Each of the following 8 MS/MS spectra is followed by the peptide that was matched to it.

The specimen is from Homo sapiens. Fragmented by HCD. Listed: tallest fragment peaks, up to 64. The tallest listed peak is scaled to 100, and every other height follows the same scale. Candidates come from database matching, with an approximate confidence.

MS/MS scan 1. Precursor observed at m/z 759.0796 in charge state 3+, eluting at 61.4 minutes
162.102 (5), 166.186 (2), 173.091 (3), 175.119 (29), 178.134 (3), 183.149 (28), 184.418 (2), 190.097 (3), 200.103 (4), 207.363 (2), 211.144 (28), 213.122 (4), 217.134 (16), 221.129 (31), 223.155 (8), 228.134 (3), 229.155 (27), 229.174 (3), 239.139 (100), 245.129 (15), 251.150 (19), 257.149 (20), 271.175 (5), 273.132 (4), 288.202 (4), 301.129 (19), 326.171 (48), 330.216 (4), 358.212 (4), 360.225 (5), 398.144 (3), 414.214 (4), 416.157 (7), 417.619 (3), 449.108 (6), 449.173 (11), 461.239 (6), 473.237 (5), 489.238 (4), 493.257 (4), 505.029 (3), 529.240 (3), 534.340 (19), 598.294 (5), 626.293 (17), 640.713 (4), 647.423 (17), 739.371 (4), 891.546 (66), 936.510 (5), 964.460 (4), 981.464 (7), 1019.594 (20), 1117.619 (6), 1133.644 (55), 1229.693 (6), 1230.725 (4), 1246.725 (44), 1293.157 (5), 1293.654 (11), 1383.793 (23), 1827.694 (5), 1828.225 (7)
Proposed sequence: (ac)-LTFPLDYHLNQPFIFVLR (prob. 0.99)
Backbone bonds with an ion: 11 of 17
Organism: Homo sapiens
Interpreted peaks:
162.102 5 ?
166.186 2 ?
173.091 3 ?
175.119 29 y1
178.134 3 ?
183.149 28 internal-PL-28
184.418 2 ?
190.097 3 ?
200.103 4 ?
207.363 2 ?
211.144 28 internal-PL
213.122 4 ?
217.134 16 internal-FP-28
221.129 31 ?
223.155 8 internal-HL-28
228.134 3 internal-LN
229.155 27 a2
229.174 3 ?
239.139 100 b2-18
245.129 15 internal-FP
251.150 19 internal-HL
257.149 20 b2
271.175 5 y2-17
273.132 4 internal-YH-28
288.202 4 y2
301.129 19 internal-YH
326.171 48 internal-PLD
330.216 4 ?
358.212 4 internal-FPL
360.225 5 internal-IFV
398.144 3 ?
414.214 4 internal-YHL
416.157 7 internal-DYH
417.619 3 ?
449.108 6 ?
449.173 11 ?
461.239 6 ?
473.237 5 internal-FPLD
489.238 4 ?
493.257 4 ?
505.029 3 ?
529.240 3 internal-LDYH
534.340 19 y4
598.294 5 ?
626.293 17 internal-PLDYH
640.713 4 ?
647.423 17 y5
739.371 4 internal-PLDYHL
891.546 66 y7
936.510 5 y15^2
964.460 4 ?
981.464 7 ?
1019.594 20 y8
1117.619 6 ?
1133.644 55 y9
1229.693 6 y10-17
1230.725 4 ?
1246.725 44 y10
1293.157 5 ?
1293.654 11 ?
1383.793 23 y11
1827.694 5 ?
1828.225 7 ?

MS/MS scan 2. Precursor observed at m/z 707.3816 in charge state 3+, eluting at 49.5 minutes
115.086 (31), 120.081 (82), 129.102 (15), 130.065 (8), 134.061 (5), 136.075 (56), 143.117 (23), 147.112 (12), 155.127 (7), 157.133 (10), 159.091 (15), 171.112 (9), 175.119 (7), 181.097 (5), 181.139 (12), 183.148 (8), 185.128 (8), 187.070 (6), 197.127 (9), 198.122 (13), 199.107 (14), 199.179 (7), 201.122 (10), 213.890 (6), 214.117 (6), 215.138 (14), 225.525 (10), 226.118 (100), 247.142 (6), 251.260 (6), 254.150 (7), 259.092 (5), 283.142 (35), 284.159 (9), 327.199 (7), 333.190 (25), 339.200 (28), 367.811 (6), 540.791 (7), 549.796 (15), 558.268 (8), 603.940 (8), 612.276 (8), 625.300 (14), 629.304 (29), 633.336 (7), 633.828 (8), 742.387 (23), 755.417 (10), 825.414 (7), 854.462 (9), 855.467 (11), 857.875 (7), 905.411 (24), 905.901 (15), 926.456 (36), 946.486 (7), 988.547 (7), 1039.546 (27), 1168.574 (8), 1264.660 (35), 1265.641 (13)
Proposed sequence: LAAC(cam)VNLIPQITSIYEWK isolated at M+1 (prob. 0.90)
Backbone bonds with an ion: 10 of 17
Organism: Homo sapiens
Interpreted peaks:
115.086 31 ?
120.081 82 ?
129.102 15 y1-18
130.065 8 ?
134.061 5 ?
136.075 56 imm(Y)
143.117 23 ?
147.112 12 y1
155.127 7 ?
157.133 10 a2
159.091 15 imm(W)
171.112 9 ?
175.119 7 ?
181.097 5 ?
181.139 12 ?
183.148 8 ?
185.128 8 b2
187.070 6 ?
197.127 9 ?
198.122 13 ?
199.107 14 ?
199.179 7 ?
201.122 10 ?
213.890 6 ?
214.117 6 ?
215.138 14 ?
225.525 10 ?
226.118 100 ?
247.142 6 ?
251.260 6 ?
254.150 7 ?
259.092 5 ?
283.142 35 ?
284.159 9 ?
327.199 7 internal-VNL
333.190 25 y2
339.200 28 internal-IPQ
367.811 6 ?
540.791 7 ?
549.796 15 ?
558.268 8 ?
603.940 8 ?
612.276 8 b6-17
625.300 14 y4
629.304 29 b6
633.336 7 ?
633.828 8 ?
742.387 23 b7
755.417 10 ?
825.414 7 y6
854.462 9 ?
855.467 11 b8
857.875 7 ?
905.411 24 ?
905.901 15 ?
926.456 36 y7
946.486 7 ?
988.547 7 ?
1039.546 27 y8
1168.574 8 ?
1264.660 35 y10
1265.641 13 ?

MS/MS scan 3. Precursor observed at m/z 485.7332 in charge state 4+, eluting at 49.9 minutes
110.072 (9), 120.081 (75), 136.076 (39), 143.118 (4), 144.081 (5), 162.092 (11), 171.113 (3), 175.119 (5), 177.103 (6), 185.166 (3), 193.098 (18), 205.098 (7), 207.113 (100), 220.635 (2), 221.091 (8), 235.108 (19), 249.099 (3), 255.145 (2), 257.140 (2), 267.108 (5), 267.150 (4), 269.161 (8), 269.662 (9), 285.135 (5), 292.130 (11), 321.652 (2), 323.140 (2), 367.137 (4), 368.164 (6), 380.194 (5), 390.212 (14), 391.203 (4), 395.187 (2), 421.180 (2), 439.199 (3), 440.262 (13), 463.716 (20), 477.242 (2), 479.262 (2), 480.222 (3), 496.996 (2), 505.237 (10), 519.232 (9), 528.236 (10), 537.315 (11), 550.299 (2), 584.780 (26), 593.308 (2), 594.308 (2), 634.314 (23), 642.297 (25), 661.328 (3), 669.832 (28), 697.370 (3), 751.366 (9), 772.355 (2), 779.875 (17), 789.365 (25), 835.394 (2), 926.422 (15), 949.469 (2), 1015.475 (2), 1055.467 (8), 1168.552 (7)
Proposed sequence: SFFGYAVLEHFHDNTR (prob. 0.99)
Backbone bonds with an ion: 13 of 15
Organism: Homo sapiens
Interpreted peaks:
110.072 9 imm(H)
120.081 75 imm(F)
136.076 39 imm(Y)
143.118 4 internal-AV-28
144.081 5 ?
162.092 11 ?
171.113 3 internal-AV
175.119 5 y1
177.103 6 internal-FG-28
185.166 3 ?
193.098 18 internal-GY-28
205.098 7 internal-FG
207.113 100 a2
220.635 2 ?
221.091 8 internal-GY
235.108 19 b2
249.099 3 internal-EH-18
255.145 2 ?
257.140 2 internal-HF-28
267.108 5 internal-EH
267.150 4 ?
269.161 8 ?
269.662 9 ?
285.135 5 internal-HF
292.130 11 internal-GYA
321.652 2 y5^2
323.140 2 ?
367.137 4 internal-HDN
368.164 6 internal-FGY
380.194 5 internal-LEH
390.212 14 y3
391.203 4 ?
395.187 2 y6^2
421.180 2 ?
439.199 3 b4
440.262 13 ?
463.716 20 y7^2
477.242 2 ?
479.262 2 internal-VLEH
480.222 3 ?
496.996 2 ?
505.237 10 y4
519.232 9 y8-18^2
528.236 10 y8^2
537.315 11 ?
550.299 2 ?
584.780 26 y9^2
593.308 2 ?
594.308 2 ?
634.314 23 y10^2
642.297 25 y5
661.328 3 ?
669.832 28 y11^2
697.370 3 ?
751.366 9 y12^2
772.355 2 ?
779.875 17 y13^2
789.365 25 y6
835.394 2 ?
926.422 15 y7
949.469 2 ?
1015.475 2 ?
1055.467 8 y8
1168.552 7 y9

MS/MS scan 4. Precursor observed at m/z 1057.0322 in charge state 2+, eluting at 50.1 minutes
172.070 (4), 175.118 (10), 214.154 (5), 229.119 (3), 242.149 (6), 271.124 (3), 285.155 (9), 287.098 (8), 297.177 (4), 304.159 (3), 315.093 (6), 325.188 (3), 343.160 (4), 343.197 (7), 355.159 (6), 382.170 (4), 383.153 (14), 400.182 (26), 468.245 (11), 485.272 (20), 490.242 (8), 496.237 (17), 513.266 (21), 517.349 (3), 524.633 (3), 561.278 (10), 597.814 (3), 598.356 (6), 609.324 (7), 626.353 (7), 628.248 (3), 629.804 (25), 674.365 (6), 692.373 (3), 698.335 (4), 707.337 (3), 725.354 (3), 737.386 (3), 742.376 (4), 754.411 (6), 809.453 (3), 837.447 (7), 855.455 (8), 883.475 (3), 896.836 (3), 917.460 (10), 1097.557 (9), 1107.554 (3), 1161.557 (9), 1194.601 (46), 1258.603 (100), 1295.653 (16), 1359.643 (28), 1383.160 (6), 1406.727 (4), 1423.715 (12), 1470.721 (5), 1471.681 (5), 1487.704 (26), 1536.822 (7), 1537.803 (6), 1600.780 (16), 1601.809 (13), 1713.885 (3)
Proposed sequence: LDNGLLQTPPM(ox)GWLAWER (prob. 0.99)
Backbone bonds with an ion: 14 of 17
Organism: Homo sapiens
Interpreted peaks:
172.070 4 internal-NG
175.118 10 y1
214.154 5 internal-LQ-28
229.119 3 b2
242.149 6 internal-LQ
271.124 3 ?
285.155 9 internal-NGL
287.098 8 internal-DNG
297.177 4 ?
304.159 3 y2
315.093 6 ?
325.188 3 internal-LQT-18
343.160 4 b3
343.197 7 internal-LQT
355.159 6 ?
382.170 4 b4-18
383.153 14 b4-17
400.182 26 b4
468.245 11 ?
485.272 20 a5
490.242 8 y3
496.237 17 b5-17
513.266 21 b5
517.349 3 ?
524.633 3 ?
561.278 10 y4
597.814 3 ?
598.356 6 a6
609.324 7 b6-17
626.353 7 b6
628.248 3 ?
629.804 25 y10^2
674.365 6 y5
692.373 3 ?
698.335 4 internal-PPM(ox)GWL
707.337 3 ?
725.354 3 ?
737.386 3 b7-17
742.376 4 ?
754.411 6 b7
809.453 3 ?
837.447 7 b8-18
855.455 8 b8
883.475 3 ?
896.836 3 ?
917.460 10 y7
1097.557 9 y9-64
1107.554 3 ?
1161.557 9 y9
1194.601 46 y10-64
1258.603 100 y10
1295.653 16 y11-64
1359.643 28 y11
1383.160 6 ?
1406.727 4 ?
1423.715 12 y12-64
1470.721 5 ?
1471.681 5 ?
1487.704 26 y12
1536.822 7 ?
1537.803 6 ?
1600.780 16 y13
1601.809 13 ?
1713.885 3 y14

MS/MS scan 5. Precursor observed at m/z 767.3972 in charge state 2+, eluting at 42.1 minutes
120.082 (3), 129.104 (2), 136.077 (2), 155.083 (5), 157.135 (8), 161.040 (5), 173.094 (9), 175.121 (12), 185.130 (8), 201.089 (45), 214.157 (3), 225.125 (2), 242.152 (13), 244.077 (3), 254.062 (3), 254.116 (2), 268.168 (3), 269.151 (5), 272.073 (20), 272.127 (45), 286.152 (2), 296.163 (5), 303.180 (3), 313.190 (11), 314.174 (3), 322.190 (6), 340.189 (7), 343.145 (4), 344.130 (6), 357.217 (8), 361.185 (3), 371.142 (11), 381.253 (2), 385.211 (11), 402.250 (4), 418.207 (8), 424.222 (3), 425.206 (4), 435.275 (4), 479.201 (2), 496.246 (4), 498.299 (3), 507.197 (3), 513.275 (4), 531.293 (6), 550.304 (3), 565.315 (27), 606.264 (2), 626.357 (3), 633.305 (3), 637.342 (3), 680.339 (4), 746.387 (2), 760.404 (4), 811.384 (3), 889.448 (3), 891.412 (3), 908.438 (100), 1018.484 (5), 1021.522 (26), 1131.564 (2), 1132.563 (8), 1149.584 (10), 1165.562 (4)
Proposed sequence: AEALQLPMDYVQR (prob. 0.99)
Backbone bonds with an ion: 11 of 12
Organism: Homo sapiens
Interpreted peaks:
120.082 3 ?
129.104 2 ?
136.077 2 imm(Y)
155.083 5 ?
157.135 8 internal-AL-28
161.040 5 ?
173.094 9 a2
175.121 12 y1
185.130 8 internal-AL
201.089 45 b2
214.157 3 internal-LQ-28
225.125 2 ?
242.152 13 internal-LQ
244.077 3 ?
254.062 3 ?
254.116 2 b3-18
268.168 3 ?
269.151 5 ?
272.073 20 ?
272.127 45 b3
286.152 2 y2-17
296.163 5 internal-EAL-18
303.180 3 y2
313.190 11 internal-ALQ
314.174 3 internal-EAL
322.190 6 ?
340.189 7 ?
343.145 4 ?
344.130 6 internal-PMD
357.217 8 a4
361.185 3 ?
371.142 11 ?
381.253 2 ?
385.211 11 b4
402.250 4 y3
418.207 8 ?
424.222 3 ?
425.206 4 ?
435.275 4 ?
479.201 2 ?
496.246 4 b5-17
498.299 3 ?
507.197 3 internal-PMDY
513.275 4 b5
531.293 6 ?
550.304 3 ?
565.315 27 y4
606.264 2 internal-PMDYV
626.357 3 b6
633.305 3 ?
637.342 3 ?
680.339 4 y5
746.387 2 ?
760.404 4 ?
811.384 3 y6
889.448 3 ?
891.412 3 y7-17
908.438 100 y7
1018.484 5 ?
1021.522 26 y8
1131.564 2 y9-18
1132.563 8 y9-17
1149.584 10 y9
1165.562 4 ?

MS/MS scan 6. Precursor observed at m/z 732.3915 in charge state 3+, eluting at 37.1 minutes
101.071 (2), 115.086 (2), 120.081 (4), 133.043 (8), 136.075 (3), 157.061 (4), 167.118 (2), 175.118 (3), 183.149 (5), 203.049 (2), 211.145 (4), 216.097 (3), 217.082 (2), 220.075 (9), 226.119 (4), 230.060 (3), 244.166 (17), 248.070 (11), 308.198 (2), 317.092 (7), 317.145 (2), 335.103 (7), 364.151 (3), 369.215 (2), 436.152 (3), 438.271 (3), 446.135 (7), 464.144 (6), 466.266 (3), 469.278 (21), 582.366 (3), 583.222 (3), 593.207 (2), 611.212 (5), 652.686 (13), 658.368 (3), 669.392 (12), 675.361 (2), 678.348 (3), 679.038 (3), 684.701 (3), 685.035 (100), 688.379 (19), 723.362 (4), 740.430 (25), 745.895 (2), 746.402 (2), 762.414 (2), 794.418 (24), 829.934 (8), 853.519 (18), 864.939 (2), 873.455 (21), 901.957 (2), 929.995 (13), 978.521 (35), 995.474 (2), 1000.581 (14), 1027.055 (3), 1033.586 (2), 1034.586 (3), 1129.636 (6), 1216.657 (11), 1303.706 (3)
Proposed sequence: AAPPLSAPN(deam)YPTISRPLIC(cam)R (prob. 0.99)
Backbone bonds with an ion: 10 of 19
Organism: Homo sapiens
Interpreted peaks:
101.071 2 ?
115.086 2 a2
120.081 4 ?
133.043 8 imm(C(cam))
136.075 3 imm(Y)
157.061 4 ?
167.118 2 ?
175.118 3 y1
183.149 5 ?
203.049 2 ?
211.145 4 ?
216.097 3 ?
217.082 2 ?
220.075 9 ?
226.119 4 ?
230.060 3 ?
244.166 17 ?
248.070 11 ?
308.198 2 internal-PPL
317.092 7 ?
317.145 2 ?
335.103 7 ?
364.151 3 ?
369.215 2 internal-PLSA
436.152 3 ?
438.271 3 ?
446.135 7 ?
464.144 6 ?
466.266 3 internal-PPLSA
469.278 21 ?
582.366 3 ?
583.222 3 ?
593.207 2 ?
611.212 5 ?
652.686 13 y17^3
658.368 3 y5
669.392 12 ?
675.361 2 ?
678.348 3 ?
679.038 3 ?
684.701 3 ?
685.035 100 y18^3
688.379 19 y11^2
723.362 4 ?
740.430 25 ?
745.895 2 y12^2
746.402 2 y12^2 M+1
762.414 2 ?
794.418 24 y13^2
829.934 8 y14^2
853.519 18 ?
864.939 2 y15-17^2
873.455 21 y15^2
901.957 2 ?
929.995 13 y16^2
978.521 35 y17^2
995.474 2 ?
1000.581 14 ?
1027.055 3 y18^2
1033.586 2 ?
1034.586 3 ?
1129.636 6 ?
1216.657 11 ?
1303.706 3 ?

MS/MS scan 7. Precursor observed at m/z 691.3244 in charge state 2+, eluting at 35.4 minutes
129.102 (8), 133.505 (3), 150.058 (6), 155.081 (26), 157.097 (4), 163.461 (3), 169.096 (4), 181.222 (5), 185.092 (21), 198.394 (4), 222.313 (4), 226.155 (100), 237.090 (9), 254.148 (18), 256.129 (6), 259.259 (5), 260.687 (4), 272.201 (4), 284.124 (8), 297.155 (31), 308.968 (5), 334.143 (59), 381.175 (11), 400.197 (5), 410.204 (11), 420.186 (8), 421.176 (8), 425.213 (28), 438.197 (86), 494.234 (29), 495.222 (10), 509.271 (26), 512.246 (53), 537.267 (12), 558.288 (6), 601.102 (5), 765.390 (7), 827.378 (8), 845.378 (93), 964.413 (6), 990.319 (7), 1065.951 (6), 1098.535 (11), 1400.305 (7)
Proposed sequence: (pyro)-QATPGVPAQQSPSM (prob. 0.99)
Backbone bonds with an ion: 8 of 13
Organism: Homo sapiens
Interpreted peaks:
129.102 8 internal-GV-28
133.505 3 ?
150.058 6 y1
155.081 26 a2
157.097 4 internal-GV
163.461 3 ?
169.096 4 internal-PA
181.222 5 ?
185.092 21 internal-SP
198.394 4 ?
222.313 4 ?
226.155 100 ?
237.090 9 y2
254.148 18 internal-PGV
256.129 6 a3
259.259 5 ?
260.687 4 ?
272.201 4 ?
284.124 8 b3
297.155 31 internal-PAQ
308.968 5 ?
334.143 59 y3
381.175 11 b4
400.197 5 ?
410.204 11 a5
420.186 8 b5-18
421.176 8 y4
425.213 28 internal-PAQQ
438.197 86 b5
494.234 29 ?
495.222 10 ?
509.271 26 a6
512.246 53 internal-PAQQS
537.267 12 b6
558.288 6 ?
601.102 5 ?
765.390 7 ?
827.378 8 y8-18
845.378 93 y8
964.413 6 ?
990.319 7 ?
1065.951 6 ?
1098.535 11 y11
1400.305 7 ?

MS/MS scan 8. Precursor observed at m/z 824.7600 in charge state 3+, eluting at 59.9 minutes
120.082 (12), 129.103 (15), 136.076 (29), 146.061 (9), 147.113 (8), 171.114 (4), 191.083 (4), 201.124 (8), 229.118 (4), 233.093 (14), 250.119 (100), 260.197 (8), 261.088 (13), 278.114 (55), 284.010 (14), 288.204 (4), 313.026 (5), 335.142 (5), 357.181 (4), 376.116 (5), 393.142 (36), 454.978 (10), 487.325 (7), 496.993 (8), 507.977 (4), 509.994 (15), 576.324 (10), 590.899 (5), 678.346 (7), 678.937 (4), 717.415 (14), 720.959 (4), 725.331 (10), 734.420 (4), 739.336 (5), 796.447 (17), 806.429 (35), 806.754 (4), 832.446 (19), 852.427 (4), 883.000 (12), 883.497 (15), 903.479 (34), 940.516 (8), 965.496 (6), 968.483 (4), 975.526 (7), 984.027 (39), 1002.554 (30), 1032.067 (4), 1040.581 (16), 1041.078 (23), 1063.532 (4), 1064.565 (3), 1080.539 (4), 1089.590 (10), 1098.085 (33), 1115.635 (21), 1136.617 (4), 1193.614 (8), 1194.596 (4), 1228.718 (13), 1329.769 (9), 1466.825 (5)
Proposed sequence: NYDISDLGQHTLIVADTENLLK (prob. 0.99)
Backbone bonds with an ion: 16 of 21
Organism: Homo sapiens
Interpreted peaks:
120.082 12 ?
129.103 15 y1-18
136.076 29 imm(Y)
146.061 9 ?
147.113 8 y1
171.114 4 internal-LG
191.083 4 ?
201.124 8 internal-IS
229.118 4 internal-DI
233.093 14 ?
250.119 100 a2
260.197 8 y2
261.088 13 b2-17
278.114 55 b2
284.010 14 ?
288.204 4 ?
313.026 5 ?
335.142 5 ?
357.181 4 internal-ENL
376.116 5 b3-17
393.142 36 b3
454.978 10 ?
487.325 7 y4
496.993 8 ?
507.977 4 ?
509.994 15 ?
576.324 10 ?
590.899 5 ?
678.346 7 ?
678.937 4 ?
717.415 14 y6
720.959 4 ?
725.331 10 ?
734.420 4 ?
739.336 5 ?
796.447 17 ?
806.429 35 ?
806.754 4 ?
832.446 19 y7
852.427 4 ?
883.000 12 y16^2
883.497 15 y16^2 M+1
903.479 34 y8
940.516 8 y17^2
965.496 6 ?
968.483 4 ?
975.526 7 ?
984.027 39 y18^2
1002.554 30 y9
1032.067 4 y19-17^2
1040.581 16 y19^2
1041.078 23 y19^2 M+1
1063.532 4 ?
1064.565 3 ?
1080.539 4 ?
1089.590 10 ?
1098.085 33 y20^2
1115.635 21 y10
1136.617 4 ?
1193.614 8 ?
1194.596 4 ?
1228.718 13 y11
1329.769 9 y12
1466.825 5 y13